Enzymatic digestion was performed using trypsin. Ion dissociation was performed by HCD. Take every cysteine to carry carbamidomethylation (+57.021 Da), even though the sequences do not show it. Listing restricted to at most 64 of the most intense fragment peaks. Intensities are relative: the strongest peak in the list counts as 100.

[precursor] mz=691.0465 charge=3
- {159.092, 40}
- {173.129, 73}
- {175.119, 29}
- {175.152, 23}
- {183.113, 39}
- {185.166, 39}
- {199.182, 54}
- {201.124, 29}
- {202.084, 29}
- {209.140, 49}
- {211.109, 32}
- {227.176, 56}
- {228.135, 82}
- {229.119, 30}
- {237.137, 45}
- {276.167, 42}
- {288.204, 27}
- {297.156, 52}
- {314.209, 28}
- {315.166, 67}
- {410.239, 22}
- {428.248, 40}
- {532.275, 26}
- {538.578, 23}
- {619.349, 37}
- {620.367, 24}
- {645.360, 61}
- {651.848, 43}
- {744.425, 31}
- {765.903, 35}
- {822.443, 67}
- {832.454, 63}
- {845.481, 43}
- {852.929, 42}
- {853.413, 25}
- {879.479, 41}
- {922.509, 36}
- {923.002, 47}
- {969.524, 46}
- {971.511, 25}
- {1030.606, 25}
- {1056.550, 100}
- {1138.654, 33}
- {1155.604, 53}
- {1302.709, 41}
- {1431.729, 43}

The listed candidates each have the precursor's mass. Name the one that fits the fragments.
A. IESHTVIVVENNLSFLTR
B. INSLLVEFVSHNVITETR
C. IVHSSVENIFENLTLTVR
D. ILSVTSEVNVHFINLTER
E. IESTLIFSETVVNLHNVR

B, that is, INSLLVEFVSHNVITETR.

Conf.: 99%
Interpreted peaks:
ion	m/z
SL-28 internal	173.129
y1	175.119
SL-18 internal	183.113
LL-28 internal	199.182
SL internal	201.124
NS internal	202.084
b2-17	211.109
LL internal	227.176
b2	228.135
VE internal	229.119
y2	276.167
b3-18	297.156
SLL internal	314.209
b3	315.166
b4-18	410.239
b4	428.248
y5	619.349
y11(2+)	651.848
y13(2+)	765.903
y14(2+)	822.443
y7	832.454
y16(2+)	922.509
y8	969.524
y9	1056.550
y10	1155.604
y12	1431.729